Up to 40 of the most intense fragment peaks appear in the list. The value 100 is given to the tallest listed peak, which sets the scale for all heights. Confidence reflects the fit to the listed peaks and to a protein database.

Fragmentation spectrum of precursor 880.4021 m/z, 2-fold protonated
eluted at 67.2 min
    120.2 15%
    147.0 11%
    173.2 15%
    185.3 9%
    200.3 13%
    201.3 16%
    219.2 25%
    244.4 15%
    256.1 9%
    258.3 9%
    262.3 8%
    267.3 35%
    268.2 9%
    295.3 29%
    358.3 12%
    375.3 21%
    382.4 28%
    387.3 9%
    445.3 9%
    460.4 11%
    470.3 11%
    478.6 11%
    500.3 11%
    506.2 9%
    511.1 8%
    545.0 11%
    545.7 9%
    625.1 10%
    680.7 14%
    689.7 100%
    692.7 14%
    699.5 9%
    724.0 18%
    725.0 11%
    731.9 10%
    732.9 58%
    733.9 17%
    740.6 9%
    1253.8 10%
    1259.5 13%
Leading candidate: YMSPMEAQ[Deamidated]EFGILDK
ID confidence: possible
Also possible: YMSPMEAQEFGILDK at M+1 [unlikely]
The 1 Da shift has two readings: isotope or deamidation.
Measured neutral mass: 1758.790 Da
What each peak is under the best match: y12^2 689.7 | a2 267.3 | b2 295.3 | b3 382.4 | y3 375.3 | imm F 120.2 | y6 692.7 | y3-NH3 358.3 | y1 147.0 | y2 262.3

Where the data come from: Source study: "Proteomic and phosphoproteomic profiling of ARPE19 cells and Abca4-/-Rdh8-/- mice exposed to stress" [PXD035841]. The study covers Homo sapiens and Mus musculus. The protease here was trypsin. Fragmentation by HCD; spectra measured on Orbitrap Fusion Lumos. Fragment m/z values are accurate only to about 0.5.